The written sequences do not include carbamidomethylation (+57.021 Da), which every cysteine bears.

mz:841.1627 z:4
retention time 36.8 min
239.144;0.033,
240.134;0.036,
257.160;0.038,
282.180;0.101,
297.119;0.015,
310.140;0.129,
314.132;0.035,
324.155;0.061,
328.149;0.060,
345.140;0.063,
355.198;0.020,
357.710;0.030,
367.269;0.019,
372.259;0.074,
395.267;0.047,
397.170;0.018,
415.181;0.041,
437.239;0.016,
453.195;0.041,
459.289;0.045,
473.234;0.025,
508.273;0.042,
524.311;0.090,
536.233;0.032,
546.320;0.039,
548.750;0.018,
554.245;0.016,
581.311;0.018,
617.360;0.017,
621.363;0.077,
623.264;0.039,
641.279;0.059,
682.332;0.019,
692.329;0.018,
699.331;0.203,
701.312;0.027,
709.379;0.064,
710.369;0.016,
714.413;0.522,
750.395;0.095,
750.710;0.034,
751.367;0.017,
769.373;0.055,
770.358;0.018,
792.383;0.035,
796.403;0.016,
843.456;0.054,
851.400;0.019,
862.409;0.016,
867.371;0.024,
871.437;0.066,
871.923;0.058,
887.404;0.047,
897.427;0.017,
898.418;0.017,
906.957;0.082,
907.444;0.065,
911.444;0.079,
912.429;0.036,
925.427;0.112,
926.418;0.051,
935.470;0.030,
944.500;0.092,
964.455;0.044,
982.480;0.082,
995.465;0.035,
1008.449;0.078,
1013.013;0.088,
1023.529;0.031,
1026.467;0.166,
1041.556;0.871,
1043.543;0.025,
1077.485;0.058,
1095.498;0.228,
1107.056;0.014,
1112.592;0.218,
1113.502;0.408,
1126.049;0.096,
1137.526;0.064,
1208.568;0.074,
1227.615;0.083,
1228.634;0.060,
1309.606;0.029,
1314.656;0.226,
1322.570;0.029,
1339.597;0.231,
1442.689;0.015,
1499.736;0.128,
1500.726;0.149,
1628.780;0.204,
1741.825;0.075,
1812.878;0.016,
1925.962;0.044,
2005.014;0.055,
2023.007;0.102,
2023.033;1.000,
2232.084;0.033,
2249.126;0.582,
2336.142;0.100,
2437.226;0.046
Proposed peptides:
- SEQKPEPETSPEPLALEGQSDAPTEPASSPKK, probability 99%
Modifications: none; Error: +0.2 ppm; Share of listed intensity explained: 78%; Cleavages seen: 24 of 31; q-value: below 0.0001; Source protein: BTB domain-containing protein (SMACR_07310, A0A8S8ZHR1); Residues the ladder does not order: S1-Q3, P5-E6, P7-E8, P11-E12, P30-K32
Labelled peaks: y20 at 2023.033, y10 at 1041.556, y22 at 2249.126, y7 at 714.413, b10 at 1113.502, b12 at 1339.597, b10-H2O at 1095.498, y13 at 1314.656, y11 at 1112.592, y16 at 1628.780, b6 at 699.331, b9 at 1026.467, y29-NH3^2 at 1500.726, PET-H2O internal at 310.140, y15 at 1499.736, b8 at 925.427, PLA internal at 282.180, y23 at 2336.142, y9 at 944.500, y12 at 1227.615, y18^2 at 906.957, b9-H2O at 1008.449, PEPLAL internal at 621.363, y3 at 372.259, y17^2 at 871.437, b3 at 345.140, PEP internal at 324.155, PET internal at 328.149, PEPETS internal at 641.279, y20-H2O at 2005.014, y8 at 843.456, PLAL internal at 395.267, y24 at 2437.226, y4 at 459.289, y19 at 1925.962, PEPLA internal at 508.273, PETS internal at 415.181, PEPE internal at 453.195, y5 at 546.320, QK internal at 257.160, SPE internal at 314.132, y22-NH3 at 2232.084, y10-H2O at 1023.529, y7^2 at 357.710, b12-NH3 at 1322.570, b4 at 473.234, KPE internal at 355.198, b10-NH3^2 at 548.750, y6 at 617.360, a8 at 897.427, PEPET internal at 554.245, y18 at 1812.878, PEPL internal at 437.239, y14 at 1442.689

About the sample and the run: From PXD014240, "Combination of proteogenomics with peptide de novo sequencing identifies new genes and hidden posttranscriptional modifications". The sample analysed here came from Sordaria macrospora. Sample conditions: strain: R19027 (wild type); genotype: wild type; genome: PRJNA391581; material: mycelium; time: 7 days; medium: BMM liquid medium; method: trypsin digestion, pH 8. Proteolysis: trypsin.